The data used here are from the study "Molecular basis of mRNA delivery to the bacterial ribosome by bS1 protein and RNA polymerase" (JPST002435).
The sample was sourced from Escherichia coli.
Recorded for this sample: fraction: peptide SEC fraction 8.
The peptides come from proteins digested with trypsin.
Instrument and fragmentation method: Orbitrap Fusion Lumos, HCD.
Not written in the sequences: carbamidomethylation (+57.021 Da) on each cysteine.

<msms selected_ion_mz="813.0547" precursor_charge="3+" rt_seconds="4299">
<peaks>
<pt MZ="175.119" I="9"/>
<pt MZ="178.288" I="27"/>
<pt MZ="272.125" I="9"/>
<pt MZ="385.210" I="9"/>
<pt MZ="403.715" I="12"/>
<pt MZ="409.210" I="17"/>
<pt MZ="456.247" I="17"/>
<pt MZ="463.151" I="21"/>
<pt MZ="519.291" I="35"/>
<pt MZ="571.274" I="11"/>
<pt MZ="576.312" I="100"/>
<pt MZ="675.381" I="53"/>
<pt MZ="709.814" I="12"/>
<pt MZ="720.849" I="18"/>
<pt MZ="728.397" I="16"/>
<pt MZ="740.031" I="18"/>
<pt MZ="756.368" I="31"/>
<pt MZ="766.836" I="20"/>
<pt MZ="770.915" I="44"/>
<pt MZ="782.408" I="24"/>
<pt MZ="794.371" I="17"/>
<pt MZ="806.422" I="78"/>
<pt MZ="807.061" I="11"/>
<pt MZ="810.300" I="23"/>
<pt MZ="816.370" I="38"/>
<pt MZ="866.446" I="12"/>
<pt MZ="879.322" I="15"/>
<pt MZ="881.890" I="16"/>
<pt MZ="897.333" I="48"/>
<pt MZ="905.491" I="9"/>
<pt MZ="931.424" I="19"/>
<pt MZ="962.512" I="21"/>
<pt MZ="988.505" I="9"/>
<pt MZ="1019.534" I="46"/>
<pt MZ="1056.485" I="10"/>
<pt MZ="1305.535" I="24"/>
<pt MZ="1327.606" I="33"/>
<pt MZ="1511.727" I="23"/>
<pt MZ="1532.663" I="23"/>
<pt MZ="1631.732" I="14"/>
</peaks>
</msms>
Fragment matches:
y1 175.119
int(VDIG) 385.210
y8 2+ 403.715
int(PPVD) 409.210
b4 463.151
y5 519.291
y6 576.312
y7 675.381
y16 2+ 770.915
y8 806.422
b7 810.300
b8-H2O 879.322
b8 897.333
y9 905.491
y10 962.512
y11 1019.534
b12 1305.535
b15 1532.663
b16 1631.732
Matches:
1) MSDEPSYSPPVDIGGVMVGGTVSR - very high, 99%
PTMs: none; Molecular formula: C103H165N27O37S2; Theoretical neutral mass: 2436.1301 Da; Error: +5.0 ppm; Matched intensity: 61%; Backbone bonds with an ion: 12 of 23; Protein match: NADPH-dependent curcumin reductase (curA, P76113); Residues: 58-81; Species: Escherichia coli; Neutral mass: 2436.142 Da